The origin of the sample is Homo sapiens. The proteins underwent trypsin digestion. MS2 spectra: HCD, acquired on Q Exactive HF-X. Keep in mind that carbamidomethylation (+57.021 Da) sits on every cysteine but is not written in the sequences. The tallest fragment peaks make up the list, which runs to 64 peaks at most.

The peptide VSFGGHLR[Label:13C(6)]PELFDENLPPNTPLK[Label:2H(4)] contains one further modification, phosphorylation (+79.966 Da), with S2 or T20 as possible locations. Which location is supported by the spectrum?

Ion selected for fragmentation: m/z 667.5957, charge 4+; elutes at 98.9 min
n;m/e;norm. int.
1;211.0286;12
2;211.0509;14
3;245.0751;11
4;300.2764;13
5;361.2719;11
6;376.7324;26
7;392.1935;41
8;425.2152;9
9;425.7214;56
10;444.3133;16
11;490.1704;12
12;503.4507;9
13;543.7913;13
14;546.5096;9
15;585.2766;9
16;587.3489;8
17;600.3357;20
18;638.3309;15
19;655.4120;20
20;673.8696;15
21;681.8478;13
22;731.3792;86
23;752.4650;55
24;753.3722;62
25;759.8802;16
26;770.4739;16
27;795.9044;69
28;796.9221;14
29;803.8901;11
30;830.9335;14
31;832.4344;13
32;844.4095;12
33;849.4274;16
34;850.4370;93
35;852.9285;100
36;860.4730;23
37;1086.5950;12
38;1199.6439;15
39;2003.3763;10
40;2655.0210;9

The site of modification is T20; the peptide is VSFGGHLR[Label:13C(6)]PELFDENLPPNT[Phospho]PLK[Label:2H(4)]. Fits T20, not S2: b13++ at 731.3792, y7 at 850.4370 and b15++ at 852.9285.

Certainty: very high
Identified fragments: 361.2719 [y3], 753.3722 [y6], 850.4370 [y7], 425.7214 [y7++], 585.2766 [b6], 860.4730 [b8], 1086.5950 [b10], 543.7913 [b10++], 1199.6439 [b11], 600.3357 [b11++], 673.8696 [b12++], 731.3792 [b13++], 795.9044 [b14++], 852.9285 [b15++], 444.3133 [y4-H3PO4], 638.3309 [y5-H2O], 655.4120 [y6-H3PO4], 752.4650 [y7-H3PO4], 832.4344 [y7-H2O], 376.7324 [y7-H3PO4++], 844.4095 [b15-NH3++], 245.0751 [internal DE], 490.1704 [internal PPNT[Phospho]]